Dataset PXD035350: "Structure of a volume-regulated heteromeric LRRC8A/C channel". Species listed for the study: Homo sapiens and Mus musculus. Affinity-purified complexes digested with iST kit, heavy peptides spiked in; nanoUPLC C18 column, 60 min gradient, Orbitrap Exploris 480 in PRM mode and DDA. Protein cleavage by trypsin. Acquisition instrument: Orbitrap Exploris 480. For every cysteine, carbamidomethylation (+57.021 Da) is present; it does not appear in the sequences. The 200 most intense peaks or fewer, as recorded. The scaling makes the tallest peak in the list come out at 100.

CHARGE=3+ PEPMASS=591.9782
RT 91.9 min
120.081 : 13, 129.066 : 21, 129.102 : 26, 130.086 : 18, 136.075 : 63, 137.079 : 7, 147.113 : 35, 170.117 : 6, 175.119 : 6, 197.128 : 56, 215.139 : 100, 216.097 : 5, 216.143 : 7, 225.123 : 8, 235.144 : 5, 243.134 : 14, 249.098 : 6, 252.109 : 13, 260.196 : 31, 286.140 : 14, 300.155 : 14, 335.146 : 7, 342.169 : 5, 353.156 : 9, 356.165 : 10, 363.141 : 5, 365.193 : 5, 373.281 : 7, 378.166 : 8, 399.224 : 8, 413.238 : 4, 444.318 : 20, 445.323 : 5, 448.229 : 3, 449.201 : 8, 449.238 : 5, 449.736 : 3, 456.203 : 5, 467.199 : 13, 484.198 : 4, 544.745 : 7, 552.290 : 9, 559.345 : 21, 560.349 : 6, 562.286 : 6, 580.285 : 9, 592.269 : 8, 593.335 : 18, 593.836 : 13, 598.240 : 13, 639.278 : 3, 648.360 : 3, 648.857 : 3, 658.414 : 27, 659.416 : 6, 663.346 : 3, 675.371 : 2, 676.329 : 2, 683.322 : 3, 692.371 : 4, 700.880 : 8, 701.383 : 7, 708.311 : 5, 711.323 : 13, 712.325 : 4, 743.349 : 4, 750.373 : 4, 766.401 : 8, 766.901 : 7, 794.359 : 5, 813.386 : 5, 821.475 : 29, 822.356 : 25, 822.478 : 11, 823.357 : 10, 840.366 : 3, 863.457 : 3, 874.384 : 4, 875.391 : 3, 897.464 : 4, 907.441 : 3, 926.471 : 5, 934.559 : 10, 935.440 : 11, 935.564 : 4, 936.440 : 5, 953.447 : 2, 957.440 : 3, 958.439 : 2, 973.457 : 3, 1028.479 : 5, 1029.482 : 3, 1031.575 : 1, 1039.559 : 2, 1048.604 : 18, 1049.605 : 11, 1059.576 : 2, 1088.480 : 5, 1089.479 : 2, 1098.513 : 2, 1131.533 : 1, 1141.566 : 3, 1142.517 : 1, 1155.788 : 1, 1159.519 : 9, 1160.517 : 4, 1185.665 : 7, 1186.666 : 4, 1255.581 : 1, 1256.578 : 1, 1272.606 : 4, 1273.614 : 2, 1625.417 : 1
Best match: EIMSQHNIYVDALLK
Estimated confidence: almost certain
Modified residues: none | Monoisotopic mass: 1772.9131 Da | Mass error: -0.2 ppm | Share of listed intensity explained: 68% | Cleavages seen: 12 of 14 | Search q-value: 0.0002
Fragment assignments: y1-H2O = 129.10, y1-NH3 = 130.09, Y immonium = 136.08, Y immonium 13C = 137.08, y1 = 147.11, a2 = 215.14, int. SQ = 216.10, a2 13C = 216.14, b2-H2O = 225.12, b2 = 243.13, int. HN = 252.11, y2 = 260.20, int. VDA = 286.14, int. DAL = 300.16, int. SQH-H2O = 335.15, int. SQH = 353.16, b3-H2O = 356.17, int. HNI = 365.19, y3 = 373.28, int. YVD = 378.17, int. VDAL = 399.22, int. DALL = 413.24, y4 = 444.32, y4 13C = 445.32, int. YVDA = 449.20, int. SQHN = 467.20, int. MSQH = 484.20, y5 = 559.35, y5 13C = 560.35, y11-H2O 2+ = 648.36, y11-H2O 2+ 13C = 648.86, y6 = 658.41, y6 13C = 659.42, y12-NH3 2+ = 692.37, y12 2+ = 700.88, y12 2+ 13C = 701.38, b6-H2O = 708.31, y13 2+ = 766.40, y13 2+ 13C = 766.90, y7 = 821.48, b7-H2O = 822.36, y7 13C = 822.48, b7-H2O 13C = 823.36, b7 = 840.37, y8 = 934.56, b8-H2O = 935.44, y8 13C = 935.56, b8-H2O 13C = 936.44, b8 = 953.45, y9-NH3 = 1031.58, y9 = 1048.60, y9 13C = 1049.61, b9-H2O = 1098.51, y10 = 1185.67, y10 13C = 1186.67